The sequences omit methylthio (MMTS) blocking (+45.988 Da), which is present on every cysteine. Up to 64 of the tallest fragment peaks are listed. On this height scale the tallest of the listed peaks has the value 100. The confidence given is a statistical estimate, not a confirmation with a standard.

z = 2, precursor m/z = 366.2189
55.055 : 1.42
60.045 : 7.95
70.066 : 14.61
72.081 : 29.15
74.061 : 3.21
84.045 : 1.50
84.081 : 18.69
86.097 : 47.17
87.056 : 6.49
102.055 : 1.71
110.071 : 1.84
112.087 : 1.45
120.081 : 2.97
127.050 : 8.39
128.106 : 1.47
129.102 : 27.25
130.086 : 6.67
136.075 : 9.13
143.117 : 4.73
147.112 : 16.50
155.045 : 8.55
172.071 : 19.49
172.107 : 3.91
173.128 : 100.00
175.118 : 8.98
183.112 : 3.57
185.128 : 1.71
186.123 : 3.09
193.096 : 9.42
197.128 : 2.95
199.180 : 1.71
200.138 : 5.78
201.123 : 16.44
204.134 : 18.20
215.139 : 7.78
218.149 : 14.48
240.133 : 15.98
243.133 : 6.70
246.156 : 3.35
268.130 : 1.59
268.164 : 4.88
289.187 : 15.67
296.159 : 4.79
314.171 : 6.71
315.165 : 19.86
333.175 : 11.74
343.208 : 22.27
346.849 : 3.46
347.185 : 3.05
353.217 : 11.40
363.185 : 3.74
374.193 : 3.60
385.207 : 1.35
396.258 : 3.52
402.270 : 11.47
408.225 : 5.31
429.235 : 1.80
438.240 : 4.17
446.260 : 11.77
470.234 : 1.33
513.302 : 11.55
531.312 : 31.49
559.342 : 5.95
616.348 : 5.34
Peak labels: 147.112 y1 | 218.149 y2 | 289.187 y3 | 402.270 y4 | 531.312 y5 | 201.123 b2 | 129.102 y1-H2O | 130.086 y1-NH3 | 200.138 y2-H2O | 513.302 y5-H2O | 183.112 b2-H2O | 60.045 a1 | 173.128 a2 | 185.128 internal IA | 215.139 internal LE-CO | 243.133 internal LE | 296.159 internal EIA-H2O | 314.171 internal EIA | 385.207 internal EIAA | 84.045 immonium E-H2O | 84.081 immonium K-NH3 | 86.097 immonium L/I | 102.055 immonium E
ID: SLEIAAK (confidence 99%)
Calculated mass: 730.4225 Da | Precursor error: +1.0 ppm | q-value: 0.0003 | Protein: RNA cytidine acetyltransferase (KRE33, P53914) | Taxon: Saccharomyces cerevisiae | Precursor neutral mass: 730.423 Da | Stretches of unproven order: S1-L2

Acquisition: Sample from Saccharomyces cerevisiae. Experimental condition: material: whole cell lysate, affinity pulldown eluate; medium: YPD; time: mid-exponential phase. The protein sample was treated with trypsin for digestion. Analysis was carried out on Q Exactive.